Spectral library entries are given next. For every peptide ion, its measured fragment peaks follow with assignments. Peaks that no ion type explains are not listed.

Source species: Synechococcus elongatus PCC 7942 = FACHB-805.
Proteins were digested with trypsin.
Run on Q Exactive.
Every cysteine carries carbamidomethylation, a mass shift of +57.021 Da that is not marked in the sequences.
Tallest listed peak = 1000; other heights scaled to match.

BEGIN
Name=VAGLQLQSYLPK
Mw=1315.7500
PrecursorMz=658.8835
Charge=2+
m/z (Th)	I	assignment
101.071	513	imm(Q)
129.102	241	y1-H2O
136.076	381	imm(Y)
143.118	927	a2
147.113	171	y1
171.113	794	b2
226.155	199	y2-H2O
228.134	998	b3
242.150	383	AGL internal
244.165	1000	y2
299.171	167	GLQ internal
357.250	227	y3
370.208	160	QLQ internal
492.247	123	LQSY internal
607.345	198	y5
735.402	216	y6
848.487	243	y7
959.520	115	y8-NH3
976.548	169	y8
END
Match probability: 0.99